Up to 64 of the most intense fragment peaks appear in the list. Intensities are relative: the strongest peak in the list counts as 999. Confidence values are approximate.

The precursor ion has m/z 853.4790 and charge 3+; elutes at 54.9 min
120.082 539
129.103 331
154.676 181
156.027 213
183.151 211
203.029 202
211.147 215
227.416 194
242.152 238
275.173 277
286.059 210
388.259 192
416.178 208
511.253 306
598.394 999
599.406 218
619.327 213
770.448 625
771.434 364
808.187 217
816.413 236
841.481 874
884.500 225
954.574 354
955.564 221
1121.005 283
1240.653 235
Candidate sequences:
1. TADGAIFLGPLTTFAQIAGDPLLQK	90%
Error: +14.1 ppm
Intensity explained: 65%
Cleavages seen: 7 of 24
From protein: CO dehydrogenase flavoprotein C-terminal domain (DEACI_0300, A0A8S0W5B7)
Residues: 64-88
Organism: Acididesulfobacillus acetoxydans
Precursor neutral mass: 2557.415 Da
Interpreted peaks: 275.173 = y2, 388.259 = y3, 598.394 = y5, 770.448 = y7, 841.481 = y8, 954.574 = y9, 416.178 = b5, 129.103 = y1-H2O, 511.253 = b6-H2O, 1240.653 = b13-H2O, 183.151 = internal-PL-CO, 211.147 = internal-PL, 242.152 = internal-QI, 120.082 = imm. F

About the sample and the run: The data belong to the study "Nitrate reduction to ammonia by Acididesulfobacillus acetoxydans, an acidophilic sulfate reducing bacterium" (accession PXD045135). Derived from Acididesulfobacillus acetoxydans. Sample conditions: strain: DSM 29876; material: cells; medium: anoxic basal medium with glycerol and yeast extract; time: mid-exponential phase; treatment: nitrate as electron acceptor (20 mM nitrate). The proteins underwent trypsin digestion. Instrument = Orbitrap Exploris 480; fragmentation = HCD.